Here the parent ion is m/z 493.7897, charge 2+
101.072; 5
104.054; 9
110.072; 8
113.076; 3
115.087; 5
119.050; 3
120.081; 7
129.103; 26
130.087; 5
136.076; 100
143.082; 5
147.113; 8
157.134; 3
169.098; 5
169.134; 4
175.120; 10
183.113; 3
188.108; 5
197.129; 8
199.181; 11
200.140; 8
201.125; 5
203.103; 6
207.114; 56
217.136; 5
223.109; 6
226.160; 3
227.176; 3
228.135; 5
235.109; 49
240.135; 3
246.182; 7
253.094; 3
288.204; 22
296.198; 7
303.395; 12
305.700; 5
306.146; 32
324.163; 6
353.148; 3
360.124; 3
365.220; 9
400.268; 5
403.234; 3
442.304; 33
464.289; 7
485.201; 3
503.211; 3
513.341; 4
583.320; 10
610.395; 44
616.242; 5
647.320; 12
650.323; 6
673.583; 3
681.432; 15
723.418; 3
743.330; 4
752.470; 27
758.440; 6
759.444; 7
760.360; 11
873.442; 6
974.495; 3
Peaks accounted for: 147.11 y1; 246.18 y2; 442.30 y4; 513.34 y5; 610.40 y6; 305.70 y6^2; 681.43 y7; 752.47 y8; 235.11 b2; 306.15 b3; 129.10 y1-18; 130.09 y1-17; 207.11 a2; 115.09 int AA-28; 143.08 int AA; 169.10 int AP; 169.13 int PV-28; 197.13 int PV; 240.14 int AAP; 296.20 int PVV; 365.22 int PAPV; 464.29 int PAPVV; 136.08 imm Y
Call: AYAAPAPVVK (prob. 99%)
Chemical formula: C47H75N11O12
Monoisotopic mass: 985.5597 Da
Precursor error: +5.2 ppm
Share of listed intensity explained: 65%
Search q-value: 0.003
Source protein: RE04513p (Ccp84Ag, Q8MRD2)
Protein's organism: Drosophila melanogaster
Order not shown by the fragments: A1-Y2, P7-V8

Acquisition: Derived from Drosophila melanogaster. Proteins were digested with trypsin. Fragment ions were generated by HCD.